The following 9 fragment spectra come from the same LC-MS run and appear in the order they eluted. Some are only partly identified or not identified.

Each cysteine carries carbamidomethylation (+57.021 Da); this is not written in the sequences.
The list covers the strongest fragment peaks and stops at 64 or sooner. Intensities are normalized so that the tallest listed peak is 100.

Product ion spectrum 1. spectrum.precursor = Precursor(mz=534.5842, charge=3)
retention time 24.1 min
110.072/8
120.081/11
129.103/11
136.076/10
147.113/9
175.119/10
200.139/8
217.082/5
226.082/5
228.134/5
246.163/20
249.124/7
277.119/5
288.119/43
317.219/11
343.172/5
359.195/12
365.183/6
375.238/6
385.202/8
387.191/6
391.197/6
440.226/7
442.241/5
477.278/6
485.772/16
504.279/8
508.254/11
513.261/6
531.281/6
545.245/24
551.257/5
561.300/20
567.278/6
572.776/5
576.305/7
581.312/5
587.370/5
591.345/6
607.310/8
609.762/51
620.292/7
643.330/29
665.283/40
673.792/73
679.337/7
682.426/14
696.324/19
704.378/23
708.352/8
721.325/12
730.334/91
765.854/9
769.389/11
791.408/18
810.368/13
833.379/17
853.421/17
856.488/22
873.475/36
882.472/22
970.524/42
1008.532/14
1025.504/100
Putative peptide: unassigned

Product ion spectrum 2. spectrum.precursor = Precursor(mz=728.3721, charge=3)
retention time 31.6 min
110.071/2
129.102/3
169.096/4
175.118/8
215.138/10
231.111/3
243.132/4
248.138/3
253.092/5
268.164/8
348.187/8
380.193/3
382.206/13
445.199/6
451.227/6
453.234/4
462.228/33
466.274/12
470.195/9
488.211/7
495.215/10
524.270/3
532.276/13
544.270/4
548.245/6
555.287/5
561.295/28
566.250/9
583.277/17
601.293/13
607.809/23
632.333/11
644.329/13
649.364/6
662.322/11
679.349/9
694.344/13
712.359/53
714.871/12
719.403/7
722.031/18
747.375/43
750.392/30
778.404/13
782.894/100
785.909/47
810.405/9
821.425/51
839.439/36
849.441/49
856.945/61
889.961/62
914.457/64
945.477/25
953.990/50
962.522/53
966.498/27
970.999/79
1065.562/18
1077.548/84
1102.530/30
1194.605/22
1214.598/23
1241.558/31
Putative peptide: QFQTIAGLMEGTARPDYKR with an M+1 precursor
Reliability: 99%
Also possible: n/a
Fragment ions:
175.118,y1
466.274,y3
662.322,y11²⁺
747.375,y13²⁺
782.894,y14²⁺
839.439,y15²⁺
889.961,y16²⁺
953.990,y17²⁺
945.477,y17-NH3²⁺
488.211,b4-NH3
601.293,b5-NH3
248.138,a2
722.031,prec-H2O³⁺

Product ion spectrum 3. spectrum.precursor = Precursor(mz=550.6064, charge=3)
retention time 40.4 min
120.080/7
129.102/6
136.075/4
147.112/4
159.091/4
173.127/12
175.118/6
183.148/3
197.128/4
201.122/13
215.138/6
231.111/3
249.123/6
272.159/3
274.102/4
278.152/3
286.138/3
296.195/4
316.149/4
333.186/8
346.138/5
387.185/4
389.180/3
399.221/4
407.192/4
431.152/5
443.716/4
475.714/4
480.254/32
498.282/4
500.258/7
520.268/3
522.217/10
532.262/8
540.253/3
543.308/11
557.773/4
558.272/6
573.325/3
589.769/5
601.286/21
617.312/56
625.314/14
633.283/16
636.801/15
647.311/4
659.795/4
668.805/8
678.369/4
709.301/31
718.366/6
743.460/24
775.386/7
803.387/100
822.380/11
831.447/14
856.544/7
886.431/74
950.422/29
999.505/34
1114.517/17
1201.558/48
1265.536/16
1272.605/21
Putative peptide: ISLASDLM[+15.9949]WHFGSR[+14.0157]
Reliability: 50%
Also possible: n/a
Fragment ions:
333.186,y3
480.254,y4
617.312,y5
803.387,y6
950.422,y7
475.714,y7²⁺
532.262,y8²⁺
589.769,y9²⁺
633.283,y10²⁺
668.805,y11²⁺
201.122,b2
886.431,y7-CH4SO
443.716,y7-CH4SO²⁺
999.505,y8-CH4SO
500.258,y8-CH4SO²⁺
557.773,y9-CH4SO²⁺
601.286,y10-CH4SO²⁺
1272.605,y11-CH4SO
636.801,y11-CH4SO²⁺
659.795,y11-H2O²⁺
296.195,b3-H2O
173.127,a2
272.159,int(SLA)
274.102,int(ASD)
316.149,int(SDL)
387.185,int(LASD)
120.080,imm(F)
159.091,imm(W)

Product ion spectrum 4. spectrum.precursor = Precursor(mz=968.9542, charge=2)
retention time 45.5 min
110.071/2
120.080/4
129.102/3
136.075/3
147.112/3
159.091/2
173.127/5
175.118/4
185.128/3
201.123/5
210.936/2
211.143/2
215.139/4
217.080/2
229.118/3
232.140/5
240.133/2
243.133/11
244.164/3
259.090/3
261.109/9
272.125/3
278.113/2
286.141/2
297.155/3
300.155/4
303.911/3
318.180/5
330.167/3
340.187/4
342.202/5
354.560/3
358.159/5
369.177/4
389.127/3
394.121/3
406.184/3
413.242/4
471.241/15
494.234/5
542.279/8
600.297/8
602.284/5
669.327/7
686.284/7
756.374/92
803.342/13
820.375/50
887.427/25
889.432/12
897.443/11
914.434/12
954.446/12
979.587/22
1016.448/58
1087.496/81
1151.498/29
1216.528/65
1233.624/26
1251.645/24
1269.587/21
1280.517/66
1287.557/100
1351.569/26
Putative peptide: LELDLAEAEMPGLM[+15.9949]ACR with an M+2 precursor
Reliability: 90%
Also possible: LELDLAEAEMP[+15.9949]GLMACR with an M+2 precursor (5%)
Fragment ions under the best match:
175.118,y1
406.184,y3
820.375,y7
1151.498,y10
1351.569,y12
243.133,b2
471.241,b4
1269.587,b12
756.374,y7-CH4SO
803.342,y7-NH3
1087.496,y10-CH4SO
215.139,a2

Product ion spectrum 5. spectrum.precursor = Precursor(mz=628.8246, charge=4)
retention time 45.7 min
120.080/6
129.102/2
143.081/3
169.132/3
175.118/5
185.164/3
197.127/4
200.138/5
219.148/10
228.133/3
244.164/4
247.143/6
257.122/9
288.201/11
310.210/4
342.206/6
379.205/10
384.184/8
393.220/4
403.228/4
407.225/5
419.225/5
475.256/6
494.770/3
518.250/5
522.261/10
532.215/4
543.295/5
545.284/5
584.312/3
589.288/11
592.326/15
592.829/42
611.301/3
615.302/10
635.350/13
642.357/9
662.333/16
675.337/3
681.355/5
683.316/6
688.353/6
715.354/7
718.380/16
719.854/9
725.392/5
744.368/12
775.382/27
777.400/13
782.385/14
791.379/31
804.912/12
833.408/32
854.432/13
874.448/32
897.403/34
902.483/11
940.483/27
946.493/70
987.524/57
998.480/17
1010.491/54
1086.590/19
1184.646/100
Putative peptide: HAGLPWELGLAEAHQTLVAN[+0.9840]DLR
Reliability: 98%
Also possible: n/a
Fragment ions:
175.118,y1
288.201,y2
403.228,y3
518.250,y4
589.288,y5
688.353,y6
902.483,y8
584.312,y10²⁺
719.854,y13²⁺
804.912,y15²⁺
379.205,b4
662.333,b6
791.379,b7
611.301,y11-NH3²⁺
675.337,y12-H2O²⁺
1010.491,y18-NH3²⁺

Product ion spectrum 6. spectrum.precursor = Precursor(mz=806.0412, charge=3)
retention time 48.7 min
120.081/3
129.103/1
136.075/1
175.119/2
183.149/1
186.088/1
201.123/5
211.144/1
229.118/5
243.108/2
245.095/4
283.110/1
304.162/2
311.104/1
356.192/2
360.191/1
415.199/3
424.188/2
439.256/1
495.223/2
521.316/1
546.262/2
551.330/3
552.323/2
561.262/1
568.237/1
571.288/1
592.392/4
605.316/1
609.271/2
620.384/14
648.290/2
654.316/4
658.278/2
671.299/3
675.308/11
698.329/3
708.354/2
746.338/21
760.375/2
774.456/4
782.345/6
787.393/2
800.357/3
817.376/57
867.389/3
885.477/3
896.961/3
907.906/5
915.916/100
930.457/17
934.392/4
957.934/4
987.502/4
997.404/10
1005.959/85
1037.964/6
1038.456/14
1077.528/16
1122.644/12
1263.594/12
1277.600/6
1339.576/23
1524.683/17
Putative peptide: DLLPM[+15.9949]PGIYDADFIAANQEER + a sodium ion in place of a proton (+21.982 Da) (site open)
Reliability: 90%
Also possible: n/a
Fragment ions:
175.119,y1
304.162,y2
561.262,y4
675.308,y5
746.338,y6
817.376,y7
930.457,y8
1077.528,y9
1263.594,y11
782.345,y13²⁺
867.389,y15²⁺
915.916,y16²⁺
1037.964,y18²⁺
229.118,b2
439.256,b4
1339.576,b12
415.199,y3-H2O
658.278,y5-NH3
1005.959,y18-CH4SO²⁺
201.123,a2
800.357,prec-NH3³⁺
183.149,int(LP-CO)
186.088,int(AN)
211.144,int(LP)
243.108,int(NQ)
245.095,int(PM[+15.9949])
568.237,int(PGIYD[+21.9819])
120.081,imm(F)
136.075,imm(Y)

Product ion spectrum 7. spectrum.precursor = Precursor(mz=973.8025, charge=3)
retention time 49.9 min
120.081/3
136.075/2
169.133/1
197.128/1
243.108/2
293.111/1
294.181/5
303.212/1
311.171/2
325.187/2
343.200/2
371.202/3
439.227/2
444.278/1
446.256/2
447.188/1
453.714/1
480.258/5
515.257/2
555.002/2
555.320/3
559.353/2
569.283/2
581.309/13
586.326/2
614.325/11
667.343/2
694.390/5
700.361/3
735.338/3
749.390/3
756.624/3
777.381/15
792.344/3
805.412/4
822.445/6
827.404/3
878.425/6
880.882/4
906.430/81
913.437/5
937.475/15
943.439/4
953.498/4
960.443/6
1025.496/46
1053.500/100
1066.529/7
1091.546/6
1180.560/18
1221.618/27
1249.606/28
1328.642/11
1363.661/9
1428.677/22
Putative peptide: RVDGSVYEFPVNQTFNEN[+0.9840]QITWFK
Reliability: 98%
Also possible: n/a
Fragment ions:
294.181,y2
480.258,y3
581.309,y4
694.390,y5
822.445,y6
937.475,y7
1066.529,y8
1180.560,y9
1428.677,y11
371.202,b3
515.257,b5
614.325,b6
777.381,b7
906.430,b8
453.714,b8²⁺
1053.500,b9
1249.606,b11
1363.661,b12
805.412,y6-NH3
120.081,b2-NH3²⁺
586.326,a6
749.390,a7
1025.496,a9
1221.618,a11
169.133,int(PV-CO)
197.128,int(PV)
243.108,int(NQ)
293.111,int(YE)
311.171,int(PVN)
325.187,int(QIT-H2O)
343.200,int(QIT)
439.227,int(PVNQ)
136.075,imm(Y)

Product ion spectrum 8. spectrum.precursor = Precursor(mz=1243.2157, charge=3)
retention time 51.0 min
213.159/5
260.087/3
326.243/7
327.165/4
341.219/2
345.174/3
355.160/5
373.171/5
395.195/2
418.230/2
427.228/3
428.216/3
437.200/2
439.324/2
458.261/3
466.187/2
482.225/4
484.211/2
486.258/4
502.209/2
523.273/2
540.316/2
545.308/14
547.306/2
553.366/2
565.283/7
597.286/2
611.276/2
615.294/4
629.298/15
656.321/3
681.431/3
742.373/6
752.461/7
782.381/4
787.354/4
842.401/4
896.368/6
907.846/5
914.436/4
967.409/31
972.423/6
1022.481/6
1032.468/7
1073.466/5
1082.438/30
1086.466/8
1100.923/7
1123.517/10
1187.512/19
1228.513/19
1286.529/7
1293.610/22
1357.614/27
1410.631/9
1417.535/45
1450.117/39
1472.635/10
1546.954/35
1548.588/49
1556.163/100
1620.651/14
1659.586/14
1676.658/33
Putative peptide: N[+0.9840]GSIIEPDSKLDWAANLSHQMGYDDAGCIEMMR with an M+2 precursor
Reliability: 90%
Also possible: n/a
Fragment ions:
437.200,y3
896.368,y7
967.409,y8
484.211,y8²⁺
1082.438,y9
1417.535,y12
1548.588,y13
1676.658,y14
1228.513,y21²⁺
1450.117,y25²⁺
1556.163,y27²⁺
260.087,b3
373.171,b4
486.258,b5
615.294,b6
355.160,b4-H2O
597.286,b6-H2O
345.174,a4
458.261,a5
428.216,int(PDSK)
656.321,int(PDSKLD)

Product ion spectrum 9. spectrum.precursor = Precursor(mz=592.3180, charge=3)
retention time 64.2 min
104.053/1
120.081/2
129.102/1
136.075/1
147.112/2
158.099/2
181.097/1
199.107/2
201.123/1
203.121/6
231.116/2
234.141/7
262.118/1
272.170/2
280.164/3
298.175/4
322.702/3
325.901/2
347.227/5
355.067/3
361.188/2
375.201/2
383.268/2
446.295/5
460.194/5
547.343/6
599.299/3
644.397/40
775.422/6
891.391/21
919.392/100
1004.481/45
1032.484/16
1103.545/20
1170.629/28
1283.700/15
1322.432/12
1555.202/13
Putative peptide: MVNFLYEIVPTVLSK with a sodium ion in place of a proton (+21.982 Da) (unlocalised)
Reliability: 90%
Also possible: n/a
Fragment ions:
147.112,y1
234.141,y2
347.227,y3
446.295,y4
547.343,y5
644.397,y6
322.702,y6²⁺
1170.629,y10
1283.700,y11
231.116,b2
919.392,b7
1032.484,b8
129.102,y1-H2O
203.121,a2
1004.481,a8
181.097,int(PT-H2O)
199.107,int(PT)
201.123,int(TV)
262.118,int(NF)
280.164,int(VPT-H2O)
298.175,int(VPT)
361.188,int(VNF)
375.201,int(NFL)
104.053,imm(M)
120.081,imm(F)
136.075,imm(Y)

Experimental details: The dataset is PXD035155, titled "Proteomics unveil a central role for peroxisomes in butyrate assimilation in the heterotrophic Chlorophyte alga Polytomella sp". The biological material was derived from Polytomella sp. SAG 198.80. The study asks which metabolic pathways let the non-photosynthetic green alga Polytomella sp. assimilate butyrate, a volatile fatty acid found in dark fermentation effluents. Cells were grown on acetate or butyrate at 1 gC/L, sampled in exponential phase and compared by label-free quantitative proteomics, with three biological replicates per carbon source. Recorded for this sample: strain: SAG 198.80; material: cells; medium: HAP medium with acetate (1 gC/L); time: exponential growth phase. The peptides come from proteins digested with trypsin. The instrument in this experiment was Q Exactive HF.